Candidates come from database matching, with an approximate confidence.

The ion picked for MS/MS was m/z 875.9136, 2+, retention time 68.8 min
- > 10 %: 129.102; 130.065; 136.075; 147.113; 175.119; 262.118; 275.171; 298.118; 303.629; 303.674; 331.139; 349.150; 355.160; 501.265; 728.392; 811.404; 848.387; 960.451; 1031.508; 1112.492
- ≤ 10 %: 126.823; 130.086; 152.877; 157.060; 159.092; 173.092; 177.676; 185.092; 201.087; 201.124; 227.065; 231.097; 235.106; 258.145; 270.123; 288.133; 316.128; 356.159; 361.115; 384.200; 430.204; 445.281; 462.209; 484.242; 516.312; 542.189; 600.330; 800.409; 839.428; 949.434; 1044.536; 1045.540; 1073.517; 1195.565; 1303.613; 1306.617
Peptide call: FNSVTELC(cam)AEVPEQK
Certainty: very high
Modifications: carbamidomethylation on C8
Calculated mass: 1749.8244 Da
Explained intensity: 51%
Bonds covered: 10 of 14
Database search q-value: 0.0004
Stretches of unproven order: F1-N2, T5-E6, A9-E10, P12-E13
Peak assignments: y1-H2O+ (129.102); y1-NH3+ (130.086); y1+ (147.113); internal AE-CO (173.092); internal AE (201.087); internal VT (201.124); internal TE (231.097); y2-NH3+ (258.145); b2+ (262.118); y2+ (275.171); b3-H2O+ (331.139); b3+ (349.150); internal PEQ (355.160); internal C(cam)AE (361.115); b4-H2O+ (430.204); y4-NH3+ (484.242); y4+ (501.265); y5+ (600.330); y7+ (800.409); y8+ (960.451); y9+ (1073.517); y11+ (1303.613)
Further peaks fit a co-eluting peptide: EWEDFSTQPDAQGLK (2+), giving b2+ (316.128); y5+ (516.312); y7+ (728.392); y10+ (1044.536); y12+ (1306.617)

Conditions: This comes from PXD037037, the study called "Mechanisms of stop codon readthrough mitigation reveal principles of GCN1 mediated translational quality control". Species in the dataset: Caenorhabditis elegans and Homo sapiens. Proteins were digested with trypsin. Instrument: Q Exactive HF (fragmentation by HCD).